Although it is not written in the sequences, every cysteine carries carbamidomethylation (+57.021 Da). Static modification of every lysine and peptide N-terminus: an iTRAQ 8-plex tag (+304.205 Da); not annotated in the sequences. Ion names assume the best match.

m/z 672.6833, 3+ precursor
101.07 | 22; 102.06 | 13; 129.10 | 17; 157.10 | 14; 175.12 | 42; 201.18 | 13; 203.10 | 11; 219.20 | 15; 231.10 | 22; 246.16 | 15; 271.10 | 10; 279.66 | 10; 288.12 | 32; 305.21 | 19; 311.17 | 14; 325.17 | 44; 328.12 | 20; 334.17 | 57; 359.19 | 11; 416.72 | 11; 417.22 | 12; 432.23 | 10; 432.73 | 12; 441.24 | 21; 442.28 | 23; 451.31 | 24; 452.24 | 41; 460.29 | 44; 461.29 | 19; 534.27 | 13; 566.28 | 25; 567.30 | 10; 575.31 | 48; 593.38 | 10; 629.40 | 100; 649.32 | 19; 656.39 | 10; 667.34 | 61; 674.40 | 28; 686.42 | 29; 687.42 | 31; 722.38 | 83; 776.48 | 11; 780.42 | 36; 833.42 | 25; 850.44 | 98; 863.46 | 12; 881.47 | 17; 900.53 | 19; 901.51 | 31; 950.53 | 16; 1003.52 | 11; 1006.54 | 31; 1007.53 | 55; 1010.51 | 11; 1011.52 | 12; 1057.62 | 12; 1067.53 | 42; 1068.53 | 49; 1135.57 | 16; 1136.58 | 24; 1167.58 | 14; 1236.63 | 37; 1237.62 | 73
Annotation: 101.07: imm. Q | 102.06: imm. E | 129.10: internal GV-CO | 157.10: internal GV | 175.12: y1 | 203.10: internal TE-CO | 231.10: internal TE | 246.16: y2 | 288.12: internal TEG | 305.21: tag ion | 416.72: y7-H2O(2+) | 442.28: y4-H2O | 452.24: b1 | 460.29: y4 | 566.28: b2 | 575.31: y5 | 649.32: b3-H2O | 667.34: b3 | 722.38: y6 | 780.42: b4 | 833.42: y7-NH3 | 850.44: y7 | 863.46: b5-H2O | 881.47: b5 | 1006.54: y9 | 1010.51: b6 | 1011.52: b6 M+1 | 1067.53: b7 | 1068.53: b7 M+1 | 1135.57: y10 | 1236.63: y11
Assignment: M(+15.99)NTITEGVQFDTIAR (almost certain, 99%)
Calculated mass: 2015.0300 Da
Precursor mass error: -1.0 ppm
Matched intensity: 55%
Observed mass: 2015.028 Da
Specificity: one end was not made by the enzyme
Residues the ladder does not order: T12-I13

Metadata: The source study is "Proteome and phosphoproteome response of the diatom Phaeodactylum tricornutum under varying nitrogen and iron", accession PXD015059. The sample comes from Phaeodactylum tricornutum. Protein cleavage by trypsin. Analysis was carried out on LTQ Orbitrap Velos.